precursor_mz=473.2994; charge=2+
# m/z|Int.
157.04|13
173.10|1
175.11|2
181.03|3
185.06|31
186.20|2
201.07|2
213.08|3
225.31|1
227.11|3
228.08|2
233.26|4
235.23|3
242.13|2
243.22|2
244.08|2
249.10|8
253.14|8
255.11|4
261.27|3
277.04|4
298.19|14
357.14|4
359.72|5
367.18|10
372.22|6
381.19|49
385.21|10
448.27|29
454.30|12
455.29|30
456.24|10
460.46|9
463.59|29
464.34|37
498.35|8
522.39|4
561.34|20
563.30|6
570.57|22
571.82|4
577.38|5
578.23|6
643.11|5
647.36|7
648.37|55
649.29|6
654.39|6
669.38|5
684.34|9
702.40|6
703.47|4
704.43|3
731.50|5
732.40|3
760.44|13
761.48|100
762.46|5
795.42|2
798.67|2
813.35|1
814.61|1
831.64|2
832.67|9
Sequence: LALSIPAEK[+4.0251]
Confidence in the match: 0.99
Other contenders: nothing close
Formula: C43H72[2H]4N10O13 | Theoretical neutral mass: 944.5844 Da | Precursor mass error: -0.2 ppm | Share of listed intensity explained: 59% | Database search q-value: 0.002 | From protein: Uveal autoantigen with coiled-coil domains and ankyrin repeats (UACA, Q9BZF9) | Position in protein: 623-631 | Species: Homo sapiens | Precursor neutral mass: 944.584 Da | Order not shown by the fragments: P6-E8
Fragment assignments:
a2: 157.04
b2: 185.06
b3: 298.19
b4-H2O: 367.18
y7++: 381.19
b4: 385.21
y4: 448.27
precursor-H2O++: 464.34
b5: 498.35
y5: 561.34
b6-H2O: 577.38
y6: 648.37
y6 iso1: 649.29
y7: 761.48
y7 iso1: 762.46
b8: 795.42
y8: 832.67

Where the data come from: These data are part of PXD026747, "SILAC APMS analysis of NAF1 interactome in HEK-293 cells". The specimen is from Homo sapiens. Conditions of this sample: strain: Flp-In T-REx 293; material: cells; time: 3 h induction. The sample was digested using trypsin. The spectra were recorded on LTQ Orbitrap Elite. MS2 resolution: low (0.5 m/z tolerance).